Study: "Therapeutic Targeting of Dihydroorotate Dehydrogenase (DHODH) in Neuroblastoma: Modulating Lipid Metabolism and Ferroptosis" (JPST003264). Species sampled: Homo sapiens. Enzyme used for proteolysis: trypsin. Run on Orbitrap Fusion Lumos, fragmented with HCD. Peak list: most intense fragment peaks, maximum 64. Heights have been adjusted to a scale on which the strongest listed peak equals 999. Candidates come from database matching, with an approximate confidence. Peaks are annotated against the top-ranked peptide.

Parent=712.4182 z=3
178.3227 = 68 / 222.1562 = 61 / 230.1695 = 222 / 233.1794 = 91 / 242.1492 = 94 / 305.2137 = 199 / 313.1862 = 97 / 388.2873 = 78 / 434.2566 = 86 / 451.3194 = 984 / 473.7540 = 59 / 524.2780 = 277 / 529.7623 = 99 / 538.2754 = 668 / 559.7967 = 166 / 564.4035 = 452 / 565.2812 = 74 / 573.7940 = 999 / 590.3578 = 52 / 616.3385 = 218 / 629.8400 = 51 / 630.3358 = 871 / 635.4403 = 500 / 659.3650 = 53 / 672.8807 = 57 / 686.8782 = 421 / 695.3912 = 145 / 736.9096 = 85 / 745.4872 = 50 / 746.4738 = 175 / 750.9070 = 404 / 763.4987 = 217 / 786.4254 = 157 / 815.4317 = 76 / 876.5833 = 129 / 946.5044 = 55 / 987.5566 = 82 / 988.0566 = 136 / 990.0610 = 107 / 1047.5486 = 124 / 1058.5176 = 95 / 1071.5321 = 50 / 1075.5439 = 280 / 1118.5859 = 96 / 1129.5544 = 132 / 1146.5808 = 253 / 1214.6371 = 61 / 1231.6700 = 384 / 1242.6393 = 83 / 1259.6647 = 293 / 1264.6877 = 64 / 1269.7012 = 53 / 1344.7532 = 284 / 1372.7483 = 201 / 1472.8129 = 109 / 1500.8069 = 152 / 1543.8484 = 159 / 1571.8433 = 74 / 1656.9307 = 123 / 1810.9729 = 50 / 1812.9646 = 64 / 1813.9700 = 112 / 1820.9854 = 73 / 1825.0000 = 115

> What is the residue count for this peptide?
Its length is 13 residues.

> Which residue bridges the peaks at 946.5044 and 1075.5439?
The gap equals 129.0395 and corresponds to glutamate (E), which has a residue mass of 129.0426.

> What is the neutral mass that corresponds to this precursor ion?
That works out to 2134.233 Da: (m/z − 1.00728) × 3.

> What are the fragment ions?
LQ internal 242.1492; tag ion 305.2137; LQA internal 313.1862; b1 434.2566; y1 451.3194; b5^2+ 473.7540; b6-NH3^2+ 529.7623; b6^2+ 538.2754; y2 564.4035; b7-NH3^2+ 565.2812; b7^2+ 573.7940; b2 590.3578; b8^2+ 630.3358; y3 635.4403; b9^2+ 686.8782; y4-H2O 745.4872; y4-NH3 746.4738; b10^2+ 750.9070; y4 763.4987; b11^2+ 786.4254; b4-NH3 815.4317; y5 876.5833; b5 946.5044; a6 1047.5486; b6-NH3 1058.5176; b6 1075.5439; a7 1118.5859; b7-NH3 1129.5544; b7 1146.5808; a8 1231.6700; b8-NH3 1242.6393; b8 1259.6647; a9 1344.7532; b9 1372.7483; a10 1472.8129; b10 1500.8069; a11 1543.8484; b11 1571.8433

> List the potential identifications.
#1 (+304.21)-ERNQNEALLQAIK(+304.21) - 99%